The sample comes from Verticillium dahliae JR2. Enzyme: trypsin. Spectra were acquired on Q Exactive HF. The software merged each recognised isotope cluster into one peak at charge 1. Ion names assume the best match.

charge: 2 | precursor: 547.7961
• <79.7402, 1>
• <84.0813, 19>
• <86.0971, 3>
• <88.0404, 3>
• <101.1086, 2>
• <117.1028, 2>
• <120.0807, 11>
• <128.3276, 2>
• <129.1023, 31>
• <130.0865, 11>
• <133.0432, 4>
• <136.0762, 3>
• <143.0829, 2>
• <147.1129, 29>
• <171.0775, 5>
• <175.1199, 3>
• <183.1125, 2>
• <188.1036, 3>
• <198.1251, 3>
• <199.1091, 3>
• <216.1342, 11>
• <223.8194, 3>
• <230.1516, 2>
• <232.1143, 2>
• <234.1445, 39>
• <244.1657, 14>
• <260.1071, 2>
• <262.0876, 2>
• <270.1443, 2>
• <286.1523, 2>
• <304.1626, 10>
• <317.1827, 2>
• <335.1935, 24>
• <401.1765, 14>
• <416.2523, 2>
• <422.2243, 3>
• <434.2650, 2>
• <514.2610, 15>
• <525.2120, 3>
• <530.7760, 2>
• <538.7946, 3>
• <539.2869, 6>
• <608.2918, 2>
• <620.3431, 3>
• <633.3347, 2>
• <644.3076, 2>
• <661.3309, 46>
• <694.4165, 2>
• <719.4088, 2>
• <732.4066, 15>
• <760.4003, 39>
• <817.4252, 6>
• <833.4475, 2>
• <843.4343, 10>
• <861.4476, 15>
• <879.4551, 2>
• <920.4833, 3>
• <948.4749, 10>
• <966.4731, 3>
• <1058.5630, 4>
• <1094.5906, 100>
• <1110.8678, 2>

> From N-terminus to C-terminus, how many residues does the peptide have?
Residues: 9.

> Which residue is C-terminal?
K = lysine.

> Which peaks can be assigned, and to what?
1094.5906,precursor
661.3309,b(5)
760.4003,b(6)
234.1445,y(2)
129.1023,y(1)-H2O
147.1129,y(1)
335.1935,y(3)
84.0813,imm(K-NH3)
861.4476,b(7)
732.4066,a(6)
514.2610,b(4)
401.1765,b(3)
120.0807,imm(F)
216.1342,y(2)-H2O
130.0865,y(1)-NH3
843.4343,b(7)-H2O
948.4749,b(8)
539.2869,precursor-NH3^2
920.4833,y(8)-H2O
538.7946,precursor-H2O^2
422.2243,b(7)-H2O^2
88.0404,imm(D)
86.0971,imm(L/I)
694.4165,y(6)
644.3076,b(5)-NH3
633.3347,a(5)
833.4475,a(7)
434.2650,y(4)
101.1086,imm(K)
286.1523,b(2)
317.1827,y(3)-H2O
416.2523,y(4)-H2O

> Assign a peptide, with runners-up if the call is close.
REDIFVTSK (0.99)

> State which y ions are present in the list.
y1, y2, y3, y4 and y6.